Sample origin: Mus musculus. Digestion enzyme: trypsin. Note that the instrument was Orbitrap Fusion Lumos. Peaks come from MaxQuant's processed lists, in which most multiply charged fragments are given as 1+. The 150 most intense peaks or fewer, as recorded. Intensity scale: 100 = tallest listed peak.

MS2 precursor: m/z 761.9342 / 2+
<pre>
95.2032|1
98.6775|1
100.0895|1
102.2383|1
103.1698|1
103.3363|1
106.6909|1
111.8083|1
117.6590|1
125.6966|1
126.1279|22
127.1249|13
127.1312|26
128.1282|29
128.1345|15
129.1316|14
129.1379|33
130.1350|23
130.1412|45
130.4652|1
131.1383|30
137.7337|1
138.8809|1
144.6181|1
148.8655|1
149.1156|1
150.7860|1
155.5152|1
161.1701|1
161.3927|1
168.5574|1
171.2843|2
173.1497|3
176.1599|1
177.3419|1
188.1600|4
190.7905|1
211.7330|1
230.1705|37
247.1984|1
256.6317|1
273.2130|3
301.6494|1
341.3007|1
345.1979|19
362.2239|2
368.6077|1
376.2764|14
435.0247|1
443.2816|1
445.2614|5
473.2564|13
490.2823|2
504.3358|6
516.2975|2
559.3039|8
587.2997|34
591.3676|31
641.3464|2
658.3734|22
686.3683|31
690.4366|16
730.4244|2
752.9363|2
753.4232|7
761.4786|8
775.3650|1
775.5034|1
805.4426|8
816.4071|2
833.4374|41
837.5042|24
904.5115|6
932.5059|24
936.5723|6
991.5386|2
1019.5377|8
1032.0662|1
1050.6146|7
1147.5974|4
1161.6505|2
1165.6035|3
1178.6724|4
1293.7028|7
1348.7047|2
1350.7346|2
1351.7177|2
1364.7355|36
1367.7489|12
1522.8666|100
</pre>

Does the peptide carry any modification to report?
Yes. To report: a TMT 6/10/11-plex tag on the N-terminus and a TMT 6/10/11-plex tag on K9.

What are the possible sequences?
[+229.1629]-DQNVFVSQK[+229.1629]
Match confidence: confident, 99%

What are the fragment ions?
mz,ion
1522.8666,prec
130.1412,reporter ion
833.4374,b5
230.1705,cleaved tag
587.2997,b3
129.1379,reporter ion
686.3683,b4
591.3676,y3
131.1383,reporter ion
128.1282,reporter ion
127.1312,reporter ion
837.5042,y5
932.5059,b6
130.1350,reporter ion
126.1279,reporter ion
658.3734,a4
345.1979,b1
690.4366,y4
128.1345,reporter ion
129.1316,reporter ion
376.2764,y1
127.1249,reporter ion
473.2564,b2
559.3039,a3
1019.5377,b7
805.4426,a5
1050.6146,y7
753.4232,prec-NH3++
904.5115,a6
504.3358,y2
936.5723,y6
445.2614,a2
1178.6724,y8
1147.5974,b8
752.9363,prec-H2O++
816.4071,b5-NH3
991.5386,a7
1161.6505,y8-NH3

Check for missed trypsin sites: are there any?
No missed cleavages.

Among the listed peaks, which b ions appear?
b1, b2, b3, b4, b5, b6, b7 and b8.

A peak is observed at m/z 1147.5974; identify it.
m/z 1147.5974, ion b8, the first 8 residues (DQNVFVSQ), charge 1+.

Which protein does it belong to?
Collagen alpha-3(VI) chain (Col6a3, E9PWQ3), residues 1845 to 1853.